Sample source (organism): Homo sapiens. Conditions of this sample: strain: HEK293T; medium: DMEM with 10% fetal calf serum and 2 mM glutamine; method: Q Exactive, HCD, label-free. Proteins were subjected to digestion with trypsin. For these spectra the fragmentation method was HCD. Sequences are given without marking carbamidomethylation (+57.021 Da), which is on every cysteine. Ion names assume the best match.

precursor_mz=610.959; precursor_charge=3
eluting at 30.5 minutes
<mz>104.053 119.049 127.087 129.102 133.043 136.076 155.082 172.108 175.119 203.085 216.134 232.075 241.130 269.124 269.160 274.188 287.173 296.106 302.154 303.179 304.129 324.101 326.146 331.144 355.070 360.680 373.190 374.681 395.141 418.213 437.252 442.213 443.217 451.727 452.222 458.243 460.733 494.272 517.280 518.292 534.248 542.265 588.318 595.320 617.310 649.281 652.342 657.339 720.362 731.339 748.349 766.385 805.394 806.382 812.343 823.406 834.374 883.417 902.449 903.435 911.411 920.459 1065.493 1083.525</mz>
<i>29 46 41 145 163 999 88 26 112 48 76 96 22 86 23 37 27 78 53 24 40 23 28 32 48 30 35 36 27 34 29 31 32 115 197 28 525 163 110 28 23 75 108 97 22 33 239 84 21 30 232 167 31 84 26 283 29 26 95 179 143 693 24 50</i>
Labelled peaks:
m/z 175.119: y1
m/z 274.188: y2
m/z 437.252: y3
m/z 494.272: y4
m/z 595.320: y5
m/z 652.342: y6
m/z 766.385: y7
m/z 823.406: y8
m/z 920.459: y9
m/z 460.733: y9++
m/z 1083.525: y10
m/z 542.265: y10++
m/z 216.134: b2
m/z 287.173: b3
m/z 418.213: b4
m/z 517.280: b5
m/z 588.318: b6
m/z 748.349: b7
m/z 374.681: b7++
m/z 911.411: b8
m/z 1065.493: b10
m/z 805.394: y8-H2O
m/z 806.382: y8-NH3
m/z 902.449: y9-H2O
m/z 903.435: y9-NH3
m/z 451.727: y9-H2O++
m/z 452.222: y9-NH3++
m/z 649.281: y12-NH3++
m/z 269.160: b3-H2O
m/z 883.417: a8
m/z 127.087: int(PG-CO)
m/z 155.082: int(PG)
m/z 203.085: int(AM)
m/z 232.075: int(AC)
m/z 269.124: int(PGN)
m/z 296.106: int(CY-CO)
m/z 302.154: int(AMV)
m/z 324.101: int(CY)
m/z 326.146: int(PGNG)
m/z 331.144: int(VAC)
m/z 373.190: int(AMVA)
m/z 395.141: int(ACY)
m/z 104.053: immonium M
m/z 133.043: immonium C(cam)
m/z 136.076: immonium Y
Proposed sequence: SKAMVACYPGNGTGYVR
Assignment confidence: 0.99
Runners-up: none found
Modified residues: only the fixed ones; Elemental formula: C78H123N23O24S2; Theoretical neutral mass: 1829.8553 Da; Explained intensity: 89%; Bonds covered: 15 of 16; Protein match: Prolyl hydroxylase EGLN3 (EGLN3, Q9H6Z9); Observed mass: 1829.855 Da; Residues whose order the peaks leave open: S1-K2